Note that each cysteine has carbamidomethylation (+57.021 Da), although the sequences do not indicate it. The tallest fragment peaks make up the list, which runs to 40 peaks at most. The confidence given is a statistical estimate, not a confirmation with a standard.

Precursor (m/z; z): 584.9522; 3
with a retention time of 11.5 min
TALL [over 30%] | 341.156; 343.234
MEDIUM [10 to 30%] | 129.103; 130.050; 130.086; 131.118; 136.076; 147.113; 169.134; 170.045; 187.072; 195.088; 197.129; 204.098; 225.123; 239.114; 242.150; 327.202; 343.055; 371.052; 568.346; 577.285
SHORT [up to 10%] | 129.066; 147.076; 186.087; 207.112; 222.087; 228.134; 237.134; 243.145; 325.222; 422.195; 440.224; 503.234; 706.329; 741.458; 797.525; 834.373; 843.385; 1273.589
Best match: IQTHSETIHEHVHGQ [0.99]
Mods: none
Calculated monoisotopic mass: 1751.8339 Da
Mass error: +0.5 ppm
Intensity explained: 34%
Cleavages seen: 9 of 14
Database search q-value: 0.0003
Observed mass: 1751.835 Da
Marked peaks: 129.066 -> y1-H2O; 130.050 -> y1-NH3; 147.076 -> y1; 186.087 -> y2-H2O; 187.072 -> y2-NH3; 204.098 -> y2; 225.123 -> b2-NH3; 242.150 -> b2; 341.156 -> y3; 422.195 -> y7(2+); 440.224 -> y4; 503.234 -> internal-HEHV; 577.285 -> y5; 706.329 -> y6; 843.385 -> y7; 1273.589 -> y11

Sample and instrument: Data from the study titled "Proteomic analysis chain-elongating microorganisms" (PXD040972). Sample details: organism: Clostridium kluyveri-dominated enrichment culture; material: cell pellet; medium: mineral medium. Peptides were produced with trypsin as the protease. Acquisition details: instrument Q Exactive, fragmentation HCD.